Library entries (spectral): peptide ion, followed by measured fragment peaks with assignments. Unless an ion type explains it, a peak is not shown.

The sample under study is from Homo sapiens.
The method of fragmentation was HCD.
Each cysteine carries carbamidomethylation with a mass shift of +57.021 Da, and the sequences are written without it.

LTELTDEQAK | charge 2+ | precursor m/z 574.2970
	picco 691.328: 100 y6
	picco 197.129: 79 b2-H2O
	picco 187.145: 58 a2
	picco 804.414: 55 y7
	picco 215.140: 47 b2
	picco 933.452: 46 y8
	picco 326.172: 45 b3-H2O
	picco 590.279: 40 y5
	picco 475.251: 36 y4
	picco 915.447: 28 y8-H2O
	picco 1034.499: 22 y9
	picco 344.182: 19 b3
	picco 457.242: 19 y4-H2O
	picco 329.183: 18 y3-NH3
	picco 231.098: 17 TE internal
	picco 346.210: 11 y3
	picco 129.102: 9 y1-H2O
	picco 218.151: 8 y2
	picco 786.398: 8 y7-H2O
	picco 213.087: 7 TE-H2O internal
	picco 474.183: 7 TDEQ internal
	picco 147.113: 7 y1
	picco 203.104: 6 TE-CO internal
	picco 245.077: 6 DE internal
	picco 329.146: 5 EQA internal
	picco 346.125: 5 TDE internal
	picco 258.110: 5 EQ internal
	picco 130.086: 5 y1-NH3
	picco 225.123: 4 EL-H2O internal
	picco 243.134: 4 EL internal
	picco 200.140: 4 y2-H2O
	picco 217.082: 3 TD internal
Confidence: confident

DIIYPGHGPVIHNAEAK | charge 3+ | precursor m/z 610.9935
	picco 201.125: 100 a2
	picco 229.120: 55 b2
	picco 664.355: 49 y13^2 isotope
	picco 663.854: 48 y13^2
	picco 1035.568: 26 y10
	picco 110.072: 25 imm(H)
	picco 745.887: 24 y14^2 isotope
	picco 745.386: 22 y14^2
	picco 342.204: 18 b3
	picco 586.817: 17 y11^2
	picco 218.152: 17 y2
	picco 136.077: 16 imm(Y)
	picco 978.537: 14 y9
	picco 654.850: 13 y13-H2O^2
	picco 669.336: 12 y6
	picco 249.162: 11 IY-CO internal
	picco 292.142: 11 PGH internal
	picco 532.277: 9 y5
	picco 349.166: 8 PGHG internal
	picco 195.089: 8 GH internal
	picco 418.232: 7 y4
	picco 615.325: 7 y12^2
	picco 129.103: 6 y1-H2O
	picco 147.113: 6 y1
	picco 252.110: 5 HN internal
	picco 545.286: 5 PGHGPV internal
	picco 782.418: 5 y7
	picco 801.926: 4 y15^2
	picco 329.183: 3 y3-H2O
	picco 347.193: 3 y3
	picco 518.788: 3 y10^2 isotope
	picco 518.288: 3 y10^2
	picco 130.087: 2 y1-NH3
	picco 497.597: 2 y14^3 isotope
	picco 736.876: 2 y14-NH3^2
	picco 427.213: 2 b8^2
	picco 578.305: 2 y11-NH3^2
	picco 561.315: 2 PVIHN internal
	picco 1229.661: 2 y12
	picco 277.158: 2 IY internal
	picco 497.258: 2 y14^3
Confidence: confident